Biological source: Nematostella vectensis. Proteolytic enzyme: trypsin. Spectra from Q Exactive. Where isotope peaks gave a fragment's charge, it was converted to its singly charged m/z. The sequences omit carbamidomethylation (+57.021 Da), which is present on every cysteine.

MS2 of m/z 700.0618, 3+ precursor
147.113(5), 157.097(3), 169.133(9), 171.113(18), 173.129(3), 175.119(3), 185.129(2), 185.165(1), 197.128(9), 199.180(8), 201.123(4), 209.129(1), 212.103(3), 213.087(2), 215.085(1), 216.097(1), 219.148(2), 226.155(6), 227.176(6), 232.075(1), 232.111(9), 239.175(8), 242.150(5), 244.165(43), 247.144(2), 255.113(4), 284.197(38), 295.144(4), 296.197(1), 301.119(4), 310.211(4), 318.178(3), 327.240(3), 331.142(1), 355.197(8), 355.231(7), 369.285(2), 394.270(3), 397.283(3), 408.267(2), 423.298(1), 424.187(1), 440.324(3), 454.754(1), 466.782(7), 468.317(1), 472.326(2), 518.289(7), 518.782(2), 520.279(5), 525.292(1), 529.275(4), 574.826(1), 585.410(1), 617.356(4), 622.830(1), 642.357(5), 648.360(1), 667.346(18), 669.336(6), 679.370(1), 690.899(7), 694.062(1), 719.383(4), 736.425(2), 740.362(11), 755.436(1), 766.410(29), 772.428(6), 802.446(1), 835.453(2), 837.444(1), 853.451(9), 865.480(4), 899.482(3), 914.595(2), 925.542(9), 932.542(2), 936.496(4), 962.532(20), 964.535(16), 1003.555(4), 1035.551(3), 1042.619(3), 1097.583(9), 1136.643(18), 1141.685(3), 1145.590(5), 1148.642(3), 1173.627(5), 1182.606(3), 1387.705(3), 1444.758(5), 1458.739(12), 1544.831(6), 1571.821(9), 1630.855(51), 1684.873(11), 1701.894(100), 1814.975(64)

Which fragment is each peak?
147.113 [y1 +K]; 244.165 [y2 +P]; 520.279 [y4 +FE]; 667.346 [y5 +F]; 766.410 [y6 +V]; 865.480 [y7 +V]; 962.532 [y8 +P]; 1173.627 [y10 +PN]; 1444.758 [y12 +RD]; 1630.855 [y14 +SV]; 1701.894 [y15 +A]; 1814.975 [y16 +L]; 964.535 [y17^2 +L]; 171.113 [b2 +GL]; 284.197 [b3 +L]; 397.283 [b4 +L]; 468.317 [b5 +A]; 925.542 [b9]; 1136.643 [b11 +PN]; 617.356 [b12^2 +P]; 226.155 [y2-18]; 355.197 [y3-18]; 1684.873 [y15-17]; 899.482 [y16-17^2]; 369.285 [a4]; 440.324 [a5]; 694.062 [p-18^3]; 169.133 [internal-PV-28]; 185.129 [internal-LA]; 197.128 [internal-PV]; 199.180 [internal-LL-28]; 212.103 [internal-PN]; 213.087 [internal-DP]; 219.148 [internal-VF-28]; 227.176 [internal-LL]; 247.144 [internal-VF]; 295.144 [internal-FF]; 296.197 [internal-PVV]; 424.187 [internal-FFE]

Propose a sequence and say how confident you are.
1. GLLLASVRDPNPVVFFEPK (0.99)